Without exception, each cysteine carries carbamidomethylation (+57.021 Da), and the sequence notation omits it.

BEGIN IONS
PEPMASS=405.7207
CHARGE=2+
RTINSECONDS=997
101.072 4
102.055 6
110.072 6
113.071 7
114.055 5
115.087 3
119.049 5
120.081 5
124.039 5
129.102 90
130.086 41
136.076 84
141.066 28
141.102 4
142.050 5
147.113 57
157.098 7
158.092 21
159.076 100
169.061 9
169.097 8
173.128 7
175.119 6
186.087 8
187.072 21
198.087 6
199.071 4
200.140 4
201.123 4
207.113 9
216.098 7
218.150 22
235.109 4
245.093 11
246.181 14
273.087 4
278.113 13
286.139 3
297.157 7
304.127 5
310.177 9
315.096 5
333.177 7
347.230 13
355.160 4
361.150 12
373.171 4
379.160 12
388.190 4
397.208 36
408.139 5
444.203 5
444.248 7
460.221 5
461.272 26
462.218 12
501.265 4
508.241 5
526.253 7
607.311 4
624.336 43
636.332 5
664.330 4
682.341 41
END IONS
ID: KGVESYK
Conf.: firm
Chemical formula: C36H59N9O12
Precursor mass error: -1.8 ppm
Matched intensity: 44%
Observed mass: 809.427 Da
Residues whose order the peaks leave open: G2-V3
Labelled peaks:
y1+: 147.113
y2+: 310.177
y3+: 397.208
y4+: 526.253
y6+: 682.341
b5+: 501.265
b6+: 664.330
y1-H2O+: 129.102
y1-NH3+: 130.086
y4-H2O+: 508.241
y5-H2O+: 607.311
b2-NH3+: 169.097
a6+: 636.332
GVE internal: 286.139
GVES internal: 373.171
E immonium: 102.055
Y immonium: 136.076

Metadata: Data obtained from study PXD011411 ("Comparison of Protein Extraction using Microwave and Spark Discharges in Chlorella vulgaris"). Sample origin: Chlorella vulgaris. Sample conditions: material: whole cells; treatment: spark discharge; extract: pellet; time: directly processed. Cleaved with trypsin. Note that the data were acquired on Q Exactive with HCD fragmentation.